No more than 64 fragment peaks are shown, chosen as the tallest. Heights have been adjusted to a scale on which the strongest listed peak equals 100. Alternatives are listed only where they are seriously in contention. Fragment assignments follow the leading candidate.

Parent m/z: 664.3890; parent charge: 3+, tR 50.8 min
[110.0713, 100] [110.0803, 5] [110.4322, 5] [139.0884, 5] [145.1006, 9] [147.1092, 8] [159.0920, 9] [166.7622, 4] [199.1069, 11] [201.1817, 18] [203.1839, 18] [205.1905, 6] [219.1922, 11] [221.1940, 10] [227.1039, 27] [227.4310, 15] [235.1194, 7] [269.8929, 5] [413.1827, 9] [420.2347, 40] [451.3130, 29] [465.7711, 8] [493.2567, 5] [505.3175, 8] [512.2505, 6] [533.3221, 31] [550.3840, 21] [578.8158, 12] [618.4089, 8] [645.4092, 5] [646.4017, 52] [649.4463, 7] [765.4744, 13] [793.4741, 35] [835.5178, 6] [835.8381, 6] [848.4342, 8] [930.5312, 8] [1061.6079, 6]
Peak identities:
451.3130 → y1
550.3840 → y2
649.4463 → y3
835.5178 → y4
1061.6079 → y6
420.2347 → b1
533.3221 → b2
646.4017 → b3
793.4741 → b4
930.5312 → b5
465.7711 → b5^2
578.8158 → b7^2
505.3175 → a2
618.4089 → a3
765.4744 → a4
235.1194 → int(HP)
413.1827 → int(PEW)
512.2505 → int(PEWV)
110.0713 → imm(H)
159.0920 → imm(W)
Match: [+304.2054]-DLLFHPEWVVK[+304.2054]
Match confidence: confident
PTMs: an iTRAQ 8-plex tag on the N-terminus and an iTRAQ 8-plex tag on K11; Bond coverage: 9 of 10

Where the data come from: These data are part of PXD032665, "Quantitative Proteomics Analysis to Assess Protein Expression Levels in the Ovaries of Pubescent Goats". Sample organism: Capra hircus. Recorded for this sample: strain: Anhui white goat; material: ovary; itraq mix: prepubertal and pubertal ovaries. The protein sample was treated with trypsin for digestion. Acquisition instrument: Q Exactive HF.